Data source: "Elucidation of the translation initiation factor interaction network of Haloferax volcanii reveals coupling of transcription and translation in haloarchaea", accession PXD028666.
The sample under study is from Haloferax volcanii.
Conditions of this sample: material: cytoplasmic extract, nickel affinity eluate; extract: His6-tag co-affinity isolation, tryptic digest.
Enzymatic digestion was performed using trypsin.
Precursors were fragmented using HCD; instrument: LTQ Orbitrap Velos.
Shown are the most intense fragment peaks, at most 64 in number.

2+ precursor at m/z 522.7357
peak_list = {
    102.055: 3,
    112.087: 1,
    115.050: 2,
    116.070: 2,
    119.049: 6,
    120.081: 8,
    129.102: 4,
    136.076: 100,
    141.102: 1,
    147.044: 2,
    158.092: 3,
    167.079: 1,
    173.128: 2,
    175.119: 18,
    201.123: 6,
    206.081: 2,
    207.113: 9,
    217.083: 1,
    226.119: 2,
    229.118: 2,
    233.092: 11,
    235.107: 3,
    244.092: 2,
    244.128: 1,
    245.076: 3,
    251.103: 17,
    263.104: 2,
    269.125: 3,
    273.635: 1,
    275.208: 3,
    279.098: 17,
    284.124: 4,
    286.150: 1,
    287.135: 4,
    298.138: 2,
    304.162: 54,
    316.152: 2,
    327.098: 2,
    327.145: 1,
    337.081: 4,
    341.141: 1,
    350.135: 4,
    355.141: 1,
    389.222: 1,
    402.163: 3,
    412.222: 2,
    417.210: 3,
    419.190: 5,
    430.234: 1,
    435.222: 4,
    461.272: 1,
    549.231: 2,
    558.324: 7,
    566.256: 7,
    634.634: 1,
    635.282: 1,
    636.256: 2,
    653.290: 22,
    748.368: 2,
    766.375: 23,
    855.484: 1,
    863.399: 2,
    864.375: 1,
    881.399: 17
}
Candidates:
  YDLSFDER | 99%
PTMs: none; Calculated mass: 1043.4560 Da; Cleavages seen: 7 of 7; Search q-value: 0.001; Neutral mass: 1043.457 Da; Order not fixed by the main ion series: none
Fragment assignments: imm Y (136.076); y2 (304.162); y6 (766.375); y5 (653.290); y1 (175.119); a2 (251.103); y7 (881.399); b2 (279.098); internal-SF-28 (207.113); imm F (120.081); y4 (566.256); internal-LS (201.123); y3 (419.190); internal-SFD (350.135); y2-17 (287.135); y3-17 (402.163); internal-SF (235.107); y1-17 (158.092); internal-DE (245.076); imm E (102.055); internal-FD (263.104); internal-DL (229.118); internal-DLS-18 (298.138); y4-17 (549.231); internal-LS-28 (173.128); y5-17 (636.256); internal-DLS (316.152); y6-18 (748.368); y2-18 (286.150); internal-DE-28 (217.083); y7-17 (864.375); y5-18 (635.282); y5^2 (327.145); imm R-17 (112.087)